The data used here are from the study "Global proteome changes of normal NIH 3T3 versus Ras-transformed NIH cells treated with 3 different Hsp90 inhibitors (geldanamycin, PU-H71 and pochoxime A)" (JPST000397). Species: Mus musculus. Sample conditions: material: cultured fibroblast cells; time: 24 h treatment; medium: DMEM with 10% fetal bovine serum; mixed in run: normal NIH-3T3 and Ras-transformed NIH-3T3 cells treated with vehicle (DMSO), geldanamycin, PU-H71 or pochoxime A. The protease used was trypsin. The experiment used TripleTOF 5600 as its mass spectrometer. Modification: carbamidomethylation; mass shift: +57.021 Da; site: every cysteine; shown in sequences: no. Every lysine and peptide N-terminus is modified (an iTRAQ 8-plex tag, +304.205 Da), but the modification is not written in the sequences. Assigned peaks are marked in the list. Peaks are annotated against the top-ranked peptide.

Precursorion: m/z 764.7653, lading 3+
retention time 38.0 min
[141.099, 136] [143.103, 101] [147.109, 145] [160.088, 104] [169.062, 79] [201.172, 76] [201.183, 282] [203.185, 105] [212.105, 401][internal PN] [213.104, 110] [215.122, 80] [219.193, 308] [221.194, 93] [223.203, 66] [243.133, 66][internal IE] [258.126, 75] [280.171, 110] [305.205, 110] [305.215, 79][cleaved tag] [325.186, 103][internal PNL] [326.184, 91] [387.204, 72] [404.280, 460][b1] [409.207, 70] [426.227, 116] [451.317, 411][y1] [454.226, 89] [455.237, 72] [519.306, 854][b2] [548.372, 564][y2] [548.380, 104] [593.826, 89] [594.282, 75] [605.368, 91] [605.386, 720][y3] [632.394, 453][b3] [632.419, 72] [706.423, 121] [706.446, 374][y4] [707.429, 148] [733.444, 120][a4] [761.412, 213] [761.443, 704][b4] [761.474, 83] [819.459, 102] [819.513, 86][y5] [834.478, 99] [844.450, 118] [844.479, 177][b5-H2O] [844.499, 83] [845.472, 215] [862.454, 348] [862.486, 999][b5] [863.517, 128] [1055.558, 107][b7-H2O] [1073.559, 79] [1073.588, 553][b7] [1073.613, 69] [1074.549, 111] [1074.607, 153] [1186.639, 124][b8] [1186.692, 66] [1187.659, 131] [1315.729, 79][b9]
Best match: VDIETPNLEGTLTGPK
Assignment confidence: 0.99
Competing matches: none found
Elemental formula: C87[13C]14H170N24[15N]2O33
Monoisotopic mass: 2291.2834 Da
Precursor mass error: -4.1 ppm
Backbone bonds with an ion: 13 of 15
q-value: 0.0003
Source protein: AHNAK nucleoprotein (Ahnak, E9Q616)
Organism: Mus musculus
Order taken from the database: P6-N7, G10-T11